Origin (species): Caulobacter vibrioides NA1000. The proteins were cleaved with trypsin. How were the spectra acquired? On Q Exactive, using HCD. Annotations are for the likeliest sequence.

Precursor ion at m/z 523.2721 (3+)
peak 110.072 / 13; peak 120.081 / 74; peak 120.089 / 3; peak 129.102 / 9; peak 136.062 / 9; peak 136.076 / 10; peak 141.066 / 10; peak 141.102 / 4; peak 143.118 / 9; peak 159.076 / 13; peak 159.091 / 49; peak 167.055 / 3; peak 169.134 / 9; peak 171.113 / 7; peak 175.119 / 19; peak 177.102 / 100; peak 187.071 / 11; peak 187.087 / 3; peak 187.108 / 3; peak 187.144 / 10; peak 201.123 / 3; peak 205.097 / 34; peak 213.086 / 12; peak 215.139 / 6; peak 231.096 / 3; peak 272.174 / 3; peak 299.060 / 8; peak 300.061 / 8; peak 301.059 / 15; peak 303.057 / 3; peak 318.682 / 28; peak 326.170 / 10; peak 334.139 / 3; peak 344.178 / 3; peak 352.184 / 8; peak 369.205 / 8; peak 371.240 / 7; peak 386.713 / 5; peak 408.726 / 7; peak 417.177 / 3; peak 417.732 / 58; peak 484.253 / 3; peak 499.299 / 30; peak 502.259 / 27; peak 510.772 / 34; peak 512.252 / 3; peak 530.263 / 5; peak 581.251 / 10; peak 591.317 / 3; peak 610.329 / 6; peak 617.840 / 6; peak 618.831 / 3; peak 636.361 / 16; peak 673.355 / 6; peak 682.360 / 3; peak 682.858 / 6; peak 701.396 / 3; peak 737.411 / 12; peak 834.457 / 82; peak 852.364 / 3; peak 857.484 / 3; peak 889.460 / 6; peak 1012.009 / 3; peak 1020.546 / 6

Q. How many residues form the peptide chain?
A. Number of residues: 14.

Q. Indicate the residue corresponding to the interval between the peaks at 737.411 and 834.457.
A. Between the peaks lies a gap of 97.046, matching proline (P), for which the residue mass is 97.053.

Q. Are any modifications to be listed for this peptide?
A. No, there is none to report.

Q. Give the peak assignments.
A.
110.072 imm. H
120.081 imm. F
159.091 imm. W
175.119 y1
177.102 a2
187.087 b2-H2O
187.144 internal-TL-CO
205.097 b2
213.086 internal-ET-H2O
215.139 internal-TL
231.096 internal-ET
318.682 y6++
334.139 b3
369.205 y7++
371.240 y3
408.726 y8-H2O++
417.177 b4-H2O
417.732 y8++
499.299 y5
502.259 y9-NH3++
510.772 y9++
530.263 b5-H2O
617.840 y11++
636.361 y6
673.355 y12-H2O++
682.360 y12++
737.411 y7
834.457 y8
1020.546 y9

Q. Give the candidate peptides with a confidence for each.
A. GFETLWPTHGAPVR - 0.99

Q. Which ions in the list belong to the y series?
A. y1, y3, y5, y6, y7, y8, y9, y11 and y12.

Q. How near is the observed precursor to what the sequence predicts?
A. The calculated value is m/z 523.2720, and the resulting error is +0.1 ppm.

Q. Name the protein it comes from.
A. Hydroxyacylglutathione hydrolase (CCNA_00971, A0A0H3C530), residues 202 to 215.

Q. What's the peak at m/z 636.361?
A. The peak at m/z 636.361 comes from y6, that is, the last 6 residues (HGAPVR), charge 1+.